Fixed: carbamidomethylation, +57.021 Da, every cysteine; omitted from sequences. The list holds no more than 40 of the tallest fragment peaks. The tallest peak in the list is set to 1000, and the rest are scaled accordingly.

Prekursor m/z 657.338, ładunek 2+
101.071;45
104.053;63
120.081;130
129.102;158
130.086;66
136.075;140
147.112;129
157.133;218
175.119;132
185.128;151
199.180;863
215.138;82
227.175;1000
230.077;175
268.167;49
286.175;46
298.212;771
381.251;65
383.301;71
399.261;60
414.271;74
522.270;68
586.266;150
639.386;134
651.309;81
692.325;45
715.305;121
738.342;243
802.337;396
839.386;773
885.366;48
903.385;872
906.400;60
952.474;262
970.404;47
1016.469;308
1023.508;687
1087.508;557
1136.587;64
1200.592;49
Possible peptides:
- ILAITSETM(+15.99)YR (0.90)
Bonds covered: 8 of 10
Protein's organism: Segatella baroniae
Neutral mass: 1312.661 Da
Residues the ladder does not order: T8-Y10
Matched peaks:
104.053,M immonium
136.075,Y immonium
157.133,int. LA-28
175.119,y1
185.128,int. LA
199.180,a2
215.138,int. IT
227.175,b2
268.167,int. AIT-18
286.175,int. AIT
298.212,b3
399.261,int. LAIT
522.270,y4-64
586.266,y4
651.309,y5-64
715.305,y5
738.342,y6-64
802.337,y6
839.386,y7-64
903.385,y7
952.474,y8-64
1016.469,y8
1023.508,y9-64
1087.508,y9
1136.587,y10-64
1200.592,y10

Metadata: Sample: Segatella baroniae B14. Experimental condition: strain: B14; material: cells; medium: M2-B. Peptides were generated by digestion with trypsin. Mass spectrometer: Q Exactive HF. Fragmentation method: HCD.